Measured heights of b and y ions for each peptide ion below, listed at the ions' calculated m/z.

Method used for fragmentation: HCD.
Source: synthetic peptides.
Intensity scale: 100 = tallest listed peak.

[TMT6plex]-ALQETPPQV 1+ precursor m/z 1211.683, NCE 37
* m/z = 246.145 intensity = 6 assignment = y2
* m/z = 301.207 intensity = 66 assignment = b1
* m/z = 343.198 intensity = 43 assignment = y3
* m/z = 414.291 intensity = 61 assignment = b2
* m/z = 440.250 intensity = 79 assignment = y4
* m/z = 542.350 intensity = 68 assignment = b3
* m/z = 671.393 intensity = 100 assignment = b4
* m/z = 772.440 intensity = 35 assignment = b5
* m/z = 869.493 intensity = 3 assignment = b6

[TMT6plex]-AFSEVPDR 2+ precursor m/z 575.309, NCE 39
* m/z = 175.119 intensity = 100 assignment = y1
* m/z = 290.146 intensity = 2 assignment = y2
* m/z = 301.207 intensity = 26 assignment = b1
* m/z = 387.199 intensity = 19 assignment = y3
* m/z = 448.276 intensity = 14 assignment = b2
* m/z = 486.267 intensity = 37 assignment = y4
* m/z = 535.308 intensity = 15 assignment = b3
* m/z = 615.310 intensity = 3 assignment = y5
* m/z = 664.350 intensity = 86 assignment = b4
* m/z = 702.342 intensity = 8 assignment = y6
* m/z = 763.419 intensity = 35 assignment = b5
* m/z = 849.410 intensity = 14 assignment = y7
* m/z = 975.498 intensity = 19 assignment = b7

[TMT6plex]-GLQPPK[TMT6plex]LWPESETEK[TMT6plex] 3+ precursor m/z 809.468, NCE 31
* m/z = 287.192 intensity = 8 assignment = b1
* m/z = 376.276 intensity = 25 assignment = y1
* m/z = 400.276 intensity = 19 assignment = b2
* m/z = 505.318 intensity = 6 assignment = y2
* m/z = 524.772 intensity = 8 assignment = y7^2+
* m/z = 528.334 intensity = 56 assignment = b3
* m/z = 540.352 intensity = 23 assignment = b6^2+
* m/z = 596.895 intensity = 52 assignment = b7^2+
* m/z = 606.366 intensity = 15 assignment = y3
* m/z = 617.811 intensity = 4 assignment = y8^2+
* m/z = 625.387 intensity = 2 assignment = b4
* m/z = 689.934 intensity = 100 assignment = b8^2+
* m/z = 735.409 intensity = 6 assignment = y4
* m/z = 738.461 intensity = 2 assignment = b9^2+
* m/z = 802.982 intensity = 15 assignment = b10^2+
* m/z = 822.441 intensity = 19 assignment = y5
* m/z = 846.498 intensity = 4 assignment = b11^2+
* m/z = 852.982 intensity = 2 assignment = y10^2+
* m/z = 901.509 intensity = 8 assignment = y11^2+
* m/z = 911.019 intensity = 10 assignment = b12^2+
* m/z = 950.035 intensity = 71 assignment = y12^2+
* m/z = 951.483 intensity = 8 assignment = y6
* m/z = 961.543 intensity = 4 assignment = b13^2+
* m/z = 1014.064 intensity = 6 assignment = y13^2+
* m/z = 1026.064 intensity = 8 assignment = b14^2+
* m/z = 1048.536 intensity = 92 assignment = y7
* m/z = 1070.606 intensity = 2 assignment = y14^2+
* m/z = 1079.698 intensity = 2 assignment = b6
* m/z = 1192.782 intensity = 6 assignment = b7
* m/z = 1234.615 intensity = 19 assignment = y8
* m/z = 1347.699 intensity = 6 assignment = y9
* m/z = 1378.861 intensity = 6 assignment = b8

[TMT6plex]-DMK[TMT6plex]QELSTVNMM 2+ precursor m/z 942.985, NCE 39
* m/z = 150.058 intensity = 12 assignment = y1
* m/z = 281.099 intensity = 17 assignment = y2
* m/z = 345.197 intensity = 58 assignment = b1
* m/z = 395.142 intensity = 3 assignment = y3
* m/z = 476.238 intensity = 15 assignment = b2
* m/z = 602.344 intensity = 78 assignment = b6^2+
* m/z = 645.860 intensity = 100 assignment = b7^2+
* m/z = 696.384 intensity = 53 assignment = b8^2+
* m/z = 745.918 intensity = 13 assignment = b9^2+
* m/z = 802.940 intensity = 33 assignment = b10^2+
* m/z = 833.496 intensity = 10 assignment = b3
* m/z = 961.554 intensity = 8 assignment = b4
* m/z = 1090.597 intensity = 15 assignment = b5
* m/z = 1203.681 intensity = 5 assignment = b6
* m/z = 1290.713 intensity = 5 assignment = b7
* m/z = 1391.760 intensity = 2 assignment = b8

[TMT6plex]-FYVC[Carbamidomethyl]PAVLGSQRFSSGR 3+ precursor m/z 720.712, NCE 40
* m/z = 175.119 intensity = 72 assignment = y1
* m/z = 232.140 intensity = 9 assignment = y2
* m/z = 319.172 intensity = 11 assignment = y3
* m/z = 377.239 intensity = 46 assignment = b1
* m/z = 406.204 intensity = 14 assignment = y4
* m/z = 491.247 intensity = 3 assignment = y9^2+
* m/z = 540.302 intensity = 89 assignment = b2
* m/z = 547.789 intensity = 5 assignment = y10^2+
* m/z = 553.273 intensity = 25 assignment = y5
* m/z = 597.323 intensity = 4 assignment = y11^2+
* m/z = 639.370 intensity = 100 assignment = b3
* m/z = 681.368 intensity = 34 assignment = y13^2+
* m/z = 709.374 intensity = 10 assignment = y6
* m/z = 761.383 intensity = 27 assignment = y14^2+
* m/z = 799.401 intensity = 94 assignment = b4
* m/z = 804.432 intensity = 4 assignment = b12^2+
* m/z = 810.917 intensity = 15 assignment = y15^2+
* m/z = 837.433 intensity = 5 assignment = y7
* m/z = 892.449 intensity = 26 assignment = y16^2+
* m/z = 967.491 intensity = 42 assignment = b6
* m/z = 981.486 intensity = 10 assignment = y9
* m/z = 1066.559 intensity = 14 assignment = b7
* m/z = 1094.570 intensity = 8 assignment = y10
* m/z = 1264.676 intensity = 5 assignment = y12
* m/z = 1361.728 intensity = 10 assignment = y13

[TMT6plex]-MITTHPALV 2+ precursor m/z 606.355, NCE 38
* m/z = 231.170 intensity = 24 assignment = y2
* m/z = 302.207 intensity = 4 assignment = y3
* m/z = 361.211 intensity = 16 assignment = b1
* m/z = 399.260 intensity = 28 assignment = y4
* m/z = 407.228 intensity = 100 assignment = b5^2+
* m/z = 455.755 intensity = 22 assignment = b6^2+
* m/z = 474.295 intensity = 17 assignment = b2
* m/z = 491.273 intensity = 67 assignment = b7^2+
* m/z = 536.319 intensity = 1 assignment = y5
* m/z = 547.815 intensity = 8 assignment = b8^2+
* m/z = 575.342 intensity = 28 assignment = b3
* m/z = 676.390 intensity = 97 assignment = b4
* m/z = 813.449 intensity = 44 assignment = b5

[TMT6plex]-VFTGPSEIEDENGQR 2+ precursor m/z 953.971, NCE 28
* m/z = 175.119 intensity = 20 assignment = y1
* m/z = 303.178 intensity = 3 assignment = y2
* m/z = 329.239 intensity = 100 assignment = b1
* m/z = 360.199 intensity = 7 assignment = y3
* m/z = 474.242 intensity = 30 assignment = y4
* m/z = 476.307 intensity = 54 assignment = b2
* m/z = 577.355 intensity = 51 assignment = b3
* m/z = 603.284 intensity = 98 assignment = y5
* m/z = 634.376 intensity = 35 assignment = b4
* m/z = 665.797 intensity = 3 assignment = y12^2+
* m/z = 718.311 intensity = 22 assignment = y6
* m/z = 789.855 intensity = 7 assignment = y14^2+
* m/z = 818.461 intensity = 6 assignment = b6
* m/z = 847.354 intensity = 8 assignment = y7
* m/z = 947.504 intensity = 26 assignment = b7
* m/z = 960.438 intensity = 19 assignment = y8
* m/z = 1060.588 intensity = 14 assignment = b8
* m/z = 1089.481 intensity = 3 assignment = y9
* m/z = 1189.630 intensity = 18 assignment = b9
* m/z = 1273.566 intensity = 25 assignment = y11
* m/z = 1304.657 intensity = 52 assignment = b10
* m/z = 1330.587 intensity = 39 assignment = y12
* m/z = 1431.635 intensity = 32 assignment = y13
* m/z = 1433.700 intensity = 16 assignment = b11
* m/z = 1547.743 intensity = 5 assignment = b12
* m/z = 1578.703 intensity = 39 assignment = y14
* m/z = 1732.823 intensity = 4 assignment = b14

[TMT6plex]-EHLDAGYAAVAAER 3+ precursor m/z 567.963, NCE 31
* m/z = 175.119 intensity = 6 assignment = y1
* m/z = 248.639 intensity = 6 assignment = b2^2+
* m/z = 273.156 intensity = 3 assignment = y5^2+
* m/z = 304.162 intensity = 2 assignment = y2
* m/z = 305.182 intensity = 3 assignment = b3^2+
* m/z = 359.213 intensity = 3 assignment = b1
* m/z = 362.695 intensity = 62 assignment = b4^2+
* m/z = 375.199 intensity = 10 assignment = y3
* m/z = 398.214 intensity = 26 assignment = b5^2+
* m/z = 426.724 intensity = 100 assignment = b6^2+
* m/z = 446.236 intensity = 33 assignment = y4
* m/z = 496.272 intensity = 26 assignment = b2
* m/z = 508.256 intensity = 32 assignment = b7^2+
* m/z = 543.775 intensity = 40 assignment = b8^2+
* m/z = 545.304 intensity = 34 assignment = y5
* m/z = 579.293 intensity = 14 assignment = b9^2+
* m/z = 609.356 intensity = 4 assignment = b3
* m/z = 616.341 intensity = 55 assignment = y6
* m/z = 628.827 intensity = 1 assignment = b10^2+
* m/z = 687.378 intensity = 49 assignment = y7
* m/z = 724.383 intensity = 8 assignment = b4
* m/z = 795.420 intensity = 4 assignment = b5
* m/z = 850.442 intensity = 9 assignment = y8
* m/z = 852.441 intensity = 18 assignment = b6
* m/z = 907.463 intensity = 13 assignment = y9
* m/z = 978.500 intensity = 8 assignment = y10
* m/z = 1015.505 intensity = 3 assignment = b7
* m/z = 1086.542 intensity = 1 assignment = b8
* m/z = 1093.527 intensity = 5 assignment = y11
* m/z = 1157.579 intensity = 1 assignment = b9

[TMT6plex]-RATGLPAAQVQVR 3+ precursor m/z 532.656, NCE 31
* m/z = 175.119 intensity = 38 assignment = y1
* m/z = 193.639 intensity = 3 assignment = b1^2+
* m/z = 229.158 intensity = 3 assignment = b2^2+
* m/z = 274.187 intensity = 9 assignment = y2
* m/z = 279.682 intensity = 5 assignment = b3^2+
* m/z = 308.192 intensity = 24 assignment = b4^2+
* m/z = 364.734 intensity = 53 assignment = b5^2+
* m/z = 402.246 intensity = 18 assignment = y3
* m/z = 413.261 intensity = 45 assignment = b6^2+
* m/z = 434.754 intensity = 100 assignment = y8^2+
* m/z = 448.779 intensity = 63 assignment = b7^2+
* m/z = 484.298 intensity = 41 assignment = b8^2+
* m/z = 501.314 intensity = 36 assignment = y4
* m/z = 548.327 intensity = 63 assignment = b9^2+
* m/z = 597.861 intensity = 28 assignment = b10^2+
* m/z = 615.378 intensity = 7 assignment = b4
* m/z = 629.373 intensity = 45 assignment = y5
* m/z = 661.891 intensity = 30 assignment = b11^2+
* m/z = 700.410 intensity = 70 assignment = y6
* m/z = 711.425 intensity = 44 assignment = b12^2+
* m/z = 728.462 intensity = 60 assignment = b5
* m/z = 771.447 intensity = 62 assignment = y7
* m/z = 868.500 intensity = 74 assignment = y8
* m/z = 896.552 intensity = 8 assignment = b7
* m/z = 967.589 intensity = 7 assignment = b8
* m/z = 981.584 intensity = 3 assignment = y9
* m/z = 1095.647 intensity = 4 assignment = b9
* m/z = 1139.653 intensity = 3 assignment = y11
* m/z = 1194.716 intensity = 3 assignment = b10

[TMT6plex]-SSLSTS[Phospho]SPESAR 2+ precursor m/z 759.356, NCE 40
* m/z = 175.119 intensity = 100 assignment = y1
* m/z = 246.156 intensity = 10 assignment = y2
* m/z = 317.202 intensity = 33 assignment = b1
* m/z = 333.188 intensity = 56 assignment = y3
* m/z = 404.234 intensity = 46 assignment = b2
* m/z = 517.318 intensity = 37 assignment = b3
* m/z = 559.283 intensity = 33 assignment = y5
* m/z = 604.350 intensity = 41 assignment = b4
* m/z = 646.315 intensity = 25 assignment = y6
* m/z = 705.398 intensity = 8 assignment = b5

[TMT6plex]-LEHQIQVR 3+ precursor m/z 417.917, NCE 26
* m/z = 175.119 intensity = 15 assignment = y1
* m/z = 258.169 intensity = 4 assignment = y4^2+
* m/z = 274.187 intensity = 12 assignment = y2
* m/z = 305.182 intensity = 33 assignment = b3^2+
* m/z = 322.198 intensity = 7 assignment = y5^2+
* m/z = 343.254 intensity = 9 assignment = b1
* m/z = 369.211 intensity = 72 assignment = b4^2+
* m/z = 390.727 intensity = 6 assignment = y6^2+
* m/z = 402.246 intensity = 55 assignment = y3
* m/z = 425.753 intensity = 14 assignment = b5^2+
* m/z = 472.297 intensity = 100 assignment = b2
* m/z = 489.782 intensity = 9 assignment = b6^2+
* m/z = 515.330 intensity = 100 assignment = y4
* m/z = 609.356 intensity = 86 assignment = b3
* m/z = 643.389 intensity = 72 assignment = y5
* m/z = 737.414 intensity = 8 assignment = b4